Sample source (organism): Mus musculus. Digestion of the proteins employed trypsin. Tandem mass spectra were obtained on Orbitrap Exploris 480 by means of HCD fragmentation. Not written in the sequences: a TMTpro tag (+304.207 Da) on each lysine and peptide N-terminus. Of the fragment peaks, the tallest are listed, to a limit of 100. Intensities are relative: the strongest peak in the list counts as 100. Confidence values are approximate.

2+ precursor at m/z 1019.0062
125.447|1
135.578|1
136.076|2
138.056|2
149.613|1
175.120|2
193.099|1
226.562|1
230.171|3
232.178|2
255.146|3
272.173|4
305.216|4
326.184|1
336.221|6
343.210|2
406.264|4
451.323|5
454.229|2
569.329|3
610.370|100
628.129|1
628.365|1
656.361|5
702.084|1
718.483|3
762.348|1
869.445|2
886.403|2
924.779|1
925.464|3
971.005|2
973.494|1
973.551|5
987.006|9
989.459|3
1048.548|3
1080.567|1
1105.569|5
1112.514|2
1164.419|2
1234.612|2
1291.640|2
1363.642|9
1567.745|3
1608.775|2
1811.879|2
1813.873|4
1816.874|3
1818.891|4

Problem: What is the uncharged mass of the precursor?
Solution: The m/z less the proton mass (1.00728), all multiplied by 2, is 2035.998 Da.

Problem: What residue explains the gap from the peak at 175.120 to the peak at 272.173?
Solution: The gap comes to 97.053. The residue that fits is proline (P), residue mass 97.053.

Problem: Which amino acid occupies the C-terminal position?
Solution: Arginine [R].

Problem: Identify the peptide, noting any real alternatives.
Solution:
1. TYSM(ox)EGPPEDPGIAPR: 0.99

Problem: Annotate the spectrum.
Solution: 610.370 = y6, 1363.642 = y13-H2O, 987.006 = prec-CH4SO 2+, 1105.569 = y11, 656.361 = b3, 305.216 = tag ion, 272.173 = y2, 406.264 = b1, 925.464 = b6-CH4SO, 255.146 = y2-NH3, 1048.548 = y10, 989.459 = b6, 1567.745 = y15-CH4SO, 569.329 = b2, 175.120 = y1, 136.076 = immonium Y, 343.210 = y3, 1234.612 = y12, 326.184 = y3-NH3, 628.365 = a3

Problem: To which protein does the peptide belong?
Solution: Kinesin-like protein KIFC2 (Kifc2, O08672), residues 493 to 508.

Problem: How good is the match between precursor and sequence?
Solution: Error in ppm: +6.5 (calculated m/z 1018.9995).

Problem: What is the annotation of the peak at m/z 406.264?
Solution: m/z 406.264 is assigned as b1, that is, the first residue (T), charge 1+.

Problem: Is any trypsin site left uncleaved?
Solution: No site was missed.